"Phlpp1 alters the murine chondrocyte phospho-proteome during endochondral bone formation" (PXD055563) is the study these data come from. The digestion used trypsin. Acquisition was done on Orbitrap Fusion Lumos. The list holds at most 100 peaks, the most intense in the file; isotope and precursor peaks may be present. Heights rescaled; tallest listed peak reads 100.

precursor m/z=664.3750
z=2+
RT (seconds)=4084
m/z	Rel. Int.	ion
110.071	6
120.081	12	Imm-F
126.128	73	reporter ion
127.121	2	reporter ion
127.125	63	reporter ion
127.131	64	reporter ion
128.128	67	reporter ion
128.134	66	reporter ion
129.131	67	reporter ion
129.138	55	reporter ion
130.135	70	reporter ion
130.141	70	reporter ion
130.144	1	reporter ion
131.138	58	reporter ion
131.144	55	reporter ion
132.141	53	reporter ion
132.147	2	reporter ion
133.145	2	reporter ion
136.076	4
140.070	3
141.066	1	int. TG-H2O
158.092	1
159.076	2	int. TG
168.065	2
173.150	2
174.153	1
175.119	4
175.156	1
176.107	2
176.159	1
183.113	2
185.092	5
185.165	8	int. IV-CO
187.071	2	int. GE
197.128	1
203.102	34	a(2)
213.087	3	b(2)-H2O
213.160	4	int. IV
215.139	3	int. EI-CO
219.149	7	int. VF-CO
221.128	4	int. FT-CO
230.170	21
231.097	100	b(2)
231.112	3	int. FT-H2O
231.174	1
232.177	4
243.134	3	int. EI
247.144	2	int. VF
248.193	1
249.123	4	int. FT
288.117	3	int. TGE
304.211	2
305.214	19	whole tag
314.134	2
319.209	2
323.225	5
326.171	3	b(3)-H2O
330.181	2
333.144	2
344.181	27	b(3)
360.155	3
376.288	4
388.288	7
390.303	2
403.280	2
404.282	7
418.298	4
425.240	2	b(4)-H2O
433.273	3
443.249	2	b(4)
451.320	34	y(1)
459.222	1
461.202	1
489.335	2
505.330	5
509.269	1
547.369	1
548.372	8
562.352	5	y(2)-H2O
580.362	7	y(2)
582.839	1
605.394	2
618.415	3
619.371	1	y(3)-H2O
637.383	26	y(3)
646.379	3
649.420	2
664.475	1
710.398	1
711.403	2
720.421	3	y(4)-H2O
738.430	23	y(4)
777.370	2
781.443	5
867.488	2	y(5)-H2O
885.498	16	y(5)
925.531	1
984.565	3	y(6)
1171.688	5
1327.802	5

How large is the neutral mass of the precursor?
1326.735 Da, i.e. (m/z − 1.00728) × 2.

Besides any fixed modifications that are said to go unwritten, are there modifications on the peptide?
Yes. Modification(s): a TMTpro tag on K9.

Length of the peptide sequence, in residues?
9 residues long.

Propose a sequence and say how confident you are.
TEIVFTGEK[TMTpro]
Assignment confidence: 0.99

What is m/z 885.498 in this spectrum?
m/z: 885.498 | Ion: y(5) | Description: the last 5 residues (FTGEK), charge 1+

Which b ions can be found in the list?
b2, b3 and b4.

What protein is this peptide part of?
Vigilin (Hdlbp, Q8VDJ3), residues 266 to 274.

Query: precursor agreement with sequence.
Calculated m/z: 664.3751; error: -0.1 ppm.